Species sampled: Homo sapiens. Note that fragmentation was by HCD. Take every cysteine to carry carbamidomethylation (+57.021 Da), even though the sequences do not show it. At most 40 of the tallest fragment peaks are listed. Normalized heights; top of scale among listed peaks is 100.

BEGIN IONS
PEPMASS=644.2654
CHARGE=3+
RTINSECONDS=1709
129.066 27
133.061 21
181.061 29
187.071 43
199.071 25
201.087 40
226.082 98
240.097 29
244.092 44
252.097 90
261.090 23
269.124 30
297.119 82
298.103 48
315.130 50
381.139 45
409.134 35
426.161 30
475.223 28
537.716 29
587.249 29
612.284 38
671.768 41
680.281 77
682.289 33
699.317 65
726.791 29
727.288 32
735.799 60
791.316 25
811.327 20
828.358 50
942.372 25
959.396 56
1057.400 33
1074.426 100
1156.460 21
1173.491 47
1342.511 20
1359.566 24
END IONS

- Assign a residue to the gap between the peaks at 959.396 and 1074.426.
  With a residue mass of 115.027, aspartate (D) matches the gap of 115.030.

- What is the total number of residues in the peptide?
  Length: 17 residues.

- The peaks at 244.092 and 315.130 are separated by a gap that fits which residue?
  Observed difference: 71.038. Matching residue: alanine (A). Residue mass: 71.037.

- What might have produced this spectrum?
  ENAEQGEVDMESHRN[Deamidated]AN [0.99]

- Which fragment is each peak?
  133.061 y1; 475.223 y4; 612.284 y5; 699.317 y6; 828.358 y7; 959.396 y8; 1074.426 y9; 537.716 y9++; 1173.491 y10; 587.249 y10++; 1359.566 y12; 680.281 y12++; 244.092 b2; 315.130 b3; 187.071 y2-NH3; 682.289 y6-NH3; 811.327 y7-NH3; 942.372 y8-NH3; 1057.400 y9-NH3; 1156.460 y10-NH3; 671.768 y12-NH3++; 735.799 y13-NH3++; 226.082 b2-H2O; 297.119 b3-H2O; 298.103 b3-NH3; 426.161 b4-H2O; 201.087 int AE; 261.090 int ME

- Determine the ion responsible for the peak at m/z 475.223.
  m/z: 475.223 | Ion: y4 | Description: the last 4 residues (RNAN), charge 1+

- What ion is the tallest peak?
  The annotation at m/z 1074.426 is y9, which stands for the last 9 residues (DMESHRNAN), charge 1+.

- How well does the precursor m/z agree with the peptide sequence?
  Using the theoretical m/z of 644.2659, one obtains an error of -0.8 ppm.

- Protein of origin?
  CD99 antigen (CD99, P14209), residues 157 to 173.